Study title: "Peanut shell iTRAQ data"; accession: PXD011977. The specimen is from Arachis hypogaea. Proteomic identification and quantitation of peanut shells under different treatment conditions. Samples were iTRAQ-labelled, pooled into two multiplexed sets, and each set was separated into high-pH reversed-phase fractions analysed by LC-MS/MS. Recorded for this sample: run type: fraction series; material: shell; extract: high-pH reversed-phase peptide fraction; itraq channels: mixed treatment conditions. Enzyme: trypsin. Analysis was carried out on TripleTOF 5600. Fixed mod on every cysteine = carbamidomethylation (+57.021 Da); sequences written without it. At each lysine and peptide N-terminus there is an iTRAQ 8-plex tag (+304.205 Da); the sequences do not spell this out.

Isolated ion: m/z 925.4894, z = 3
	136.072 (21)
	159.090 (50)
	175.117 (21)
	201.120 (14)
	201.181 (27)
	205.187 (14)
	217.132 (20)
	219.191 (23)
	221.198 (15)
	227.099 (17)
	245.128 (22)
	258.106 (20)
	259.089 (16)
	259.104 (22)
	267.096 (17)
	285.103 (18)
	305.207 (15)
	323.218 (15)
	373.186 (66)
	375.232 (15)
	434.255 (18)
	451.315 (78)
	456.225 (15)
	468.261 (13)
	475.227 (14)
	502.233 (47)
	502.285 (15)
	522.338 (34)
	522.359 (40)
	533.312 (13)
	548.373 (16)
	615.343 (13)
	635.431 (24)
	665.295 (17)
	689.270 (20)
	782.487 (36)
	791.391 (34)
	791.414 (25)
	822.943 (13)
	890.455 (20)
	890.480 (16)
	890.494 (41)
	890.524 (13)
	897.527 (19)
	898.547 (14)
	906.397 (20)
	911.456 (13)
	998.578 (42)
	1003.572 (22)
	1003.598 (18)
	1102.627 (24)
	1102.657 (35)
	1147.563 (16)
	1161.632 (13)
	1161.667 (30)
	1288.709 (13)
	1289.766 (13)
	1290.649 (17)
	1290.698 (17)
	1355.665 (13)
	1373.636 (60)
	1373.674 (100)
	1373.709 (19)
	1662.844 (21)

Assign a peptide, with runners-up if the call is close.
EVGSGGVIVWLPEQLDTAEDSLR, 99%

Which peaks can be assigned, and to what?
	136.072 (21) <?>
	159.090 (50) <imm W>
	175.117 (21) <y1>
	201.120 (14) <?>
	201.181 (27) <?>
	205.187 (14) <?>
	217.132 (20) <?>
	219.191 (23) <?>
	221.198 (15) <?>
	227.099 (17) <?>
	245.128 (22) <?>
	258.106 (20) <?>
	259.089 (16) <?>
	259.104 (22) <int GSGG>
	267.096 (17) <?>
	285.103 (18) <?>
	305.207 (15) <?>
	323.218 (15) <?>
	373.186 (66) <?>
	375.232 (15) <y3>
	434.255 (18) <b1>
	451.315 (78) <?>
	456.225 (15) <?>
	468.261 (13) <?>
	475.227 (14) <?>
	502.233 (47) <?>
	502.285 (15) <?>
	522.338 (34) <?>
	522.359 (40) <?>
	533.312 (13) <b2>
	548.373 (16) <?>
	615.343 (13) <?>
	635.431 (24) <?>
	665.295 (17) <?>
	689.270 (20) <?>
	782.487 (36) <?>
	791.391 (34) <y7>
	791.414 (25) <b6>
	822.943 (13) <?>
	890.455 (20) <?>
	890.480 (16) <?>
	890.494 (41) <b7>
	890.524 (13) <?>
	897.527 (19) <?>
	898.547 (14) <?>
	906.397 (20) <y8>
	911.456 (13) <?>
	998.578 (42) <?>
	1003.572 (22) <b8>
	1003.598 (18) <?>
	1102.627 (24) <b9>
	1102.657 (35) <?>
	1147.563 (16) <y10>
	1161.632 (13) <?>
	1161.667 (30) <?>
	1288.709 (13) <b10>
	1289.766 (13) <?>
	1290.649 (17) <?>
	1290.698 (17) <?>
	1355.665 (13) <y12-H2O>
	1373.636 (60) <y12>
	1373.674 (100) <?>
	1373.709 (19) <?>
	1662.844 (21) <?>